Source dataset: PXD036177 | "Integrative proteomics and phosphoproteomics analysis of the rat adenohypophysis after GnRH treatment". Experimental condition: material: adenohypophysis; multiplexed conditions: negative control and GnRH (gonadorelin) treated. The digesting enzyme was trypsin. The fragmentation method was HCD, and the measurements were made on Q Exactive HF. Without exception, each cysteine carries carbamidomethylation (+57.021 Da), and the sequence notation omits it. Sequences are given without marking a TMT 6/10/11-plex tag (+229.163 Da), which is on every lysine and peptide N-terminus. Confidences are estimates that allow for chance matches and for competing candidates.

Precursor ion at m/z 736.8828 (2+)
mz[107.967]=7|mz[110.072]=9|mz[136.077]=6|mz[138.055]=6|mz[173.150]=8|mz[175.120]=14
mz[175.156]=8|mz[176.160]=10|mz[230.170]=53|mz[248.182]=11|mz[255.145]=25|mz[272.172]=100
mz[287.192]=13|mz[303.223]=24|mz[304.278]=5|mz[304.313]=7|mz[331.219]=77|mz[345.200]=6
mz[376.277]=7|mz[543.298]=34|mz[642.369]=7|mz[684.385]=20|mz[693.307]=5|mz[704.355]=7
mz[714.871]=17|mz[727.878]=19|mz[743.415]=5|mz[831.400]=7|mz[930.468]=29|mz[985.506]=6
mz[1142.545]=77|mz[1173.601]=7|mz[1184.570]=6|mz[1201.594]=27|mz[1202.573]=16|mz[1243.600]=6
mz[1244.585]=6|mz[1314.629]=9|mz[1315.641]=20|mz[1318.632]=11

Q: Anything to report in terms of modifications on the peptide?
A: The answer is no.

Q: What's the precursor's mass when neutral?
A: 1471.751 Da, calculated as (m/z − 1.00728) × 2.

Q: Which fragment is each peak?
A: 175.12: y1+, 272.17: y2+, 831.40: y7+, 930.47: y8+, 1142.55: y10+, 331.22: b1+, 543.30: b3+, 642.37: b4+, 743.42: b5+, 985.51: b7+, 1201.59: b9+, 255.15: y2-NH3+, 1184.57: b9-NH3+, 303.22: a1+, 1173.60: a9+, 727.88: precursor-H2O++, 230.17: intact tag

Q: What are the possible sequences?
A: TPDVTQNSEPR, probability 99%

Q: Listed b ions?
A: b1, b3, b4, b5, b7 and b9.